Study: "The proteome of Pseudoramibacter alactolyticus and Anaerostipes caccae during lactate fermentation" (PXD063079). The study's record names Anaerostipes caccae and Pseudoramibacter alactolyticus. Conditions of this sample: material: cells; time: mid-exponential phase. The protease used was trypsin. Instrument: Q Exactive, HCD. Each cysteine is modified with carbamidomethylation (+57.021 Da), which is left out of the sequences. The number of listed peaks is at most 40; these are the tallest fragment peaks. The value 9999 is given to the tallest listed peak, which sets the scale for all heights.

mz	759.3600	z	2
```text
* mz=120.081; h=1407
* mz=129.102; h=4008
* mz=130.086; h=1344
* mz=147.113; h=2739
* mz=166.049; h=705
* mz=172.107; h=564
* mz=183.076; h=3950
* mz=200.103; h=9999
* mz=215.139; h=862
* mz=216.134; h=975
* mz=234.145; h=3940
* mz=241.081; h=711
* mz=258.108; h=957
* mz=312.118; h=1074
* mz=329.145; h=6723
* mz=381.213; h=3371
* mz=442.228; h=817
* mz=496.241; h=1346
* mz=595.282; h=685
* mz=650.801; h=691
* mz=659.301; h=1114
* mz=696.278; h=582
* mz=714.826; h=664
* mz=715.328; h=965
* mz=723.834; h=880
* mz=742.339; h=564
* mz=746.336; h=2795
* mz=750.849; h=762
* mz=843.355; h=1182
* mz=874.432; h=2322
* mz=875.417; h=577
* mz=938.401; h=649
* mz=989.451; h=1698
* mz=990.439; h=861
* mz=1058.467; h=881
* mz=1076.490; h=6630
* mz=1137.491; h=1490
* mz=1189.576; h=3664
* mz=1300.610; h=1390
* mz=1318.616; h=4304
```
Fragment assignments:
m/z 147.113: y1
m/z 234.145: y2
m/z 381.213: y3
m/z 496.241: y4
m/z 659.301: y5
m/z 746.336: y6
m/z 874.432: y7
m/z 989.451: y8
m/z 1076.490: y9
m/z 1189.576: y10
m/z 595.282: y10^2+
m/z 1318.616: y11
m/z 723.834: y12^2+
m/z 200.103: b2
m/z 329.145: b3
m/z 442.228: b4
m/z 1137.491: b10
m/z 129.102: y1-H2O
m/z 130.086: y1-NH3
m/z 216.134: y2-H2O
m/z 1058.467: y9-H2O
m/z 1300.610: y11-H2O
m/z 650.801: y11-H2O^2+
m/z 714.826: y12-H2O^2+
m/z 715.328: y12-NH3^2+
m/z 183.076: b2-NH3
m/z 312.118: b3-NH3
m/z 172.107: a2
m/z 750.849: precursor-NH3^2+
m/z 258.108: int(QE)
m/z 120.081: F immonium
Possible peptides:
1) AQELSDKSYDFSK: confident
Modifications: none; Calculated mass: 1516.7046 Da; Error: +0.6 ppm; Matched intensity: 92%; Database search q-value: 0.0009; Protein match: Putative iron-sulfur cluster-binding protein (HMP0721_2473, E6MKD7); Protein positions: 582-594; Precursor neutral mass: 1516.705 Da; Residues the ladder does not order: none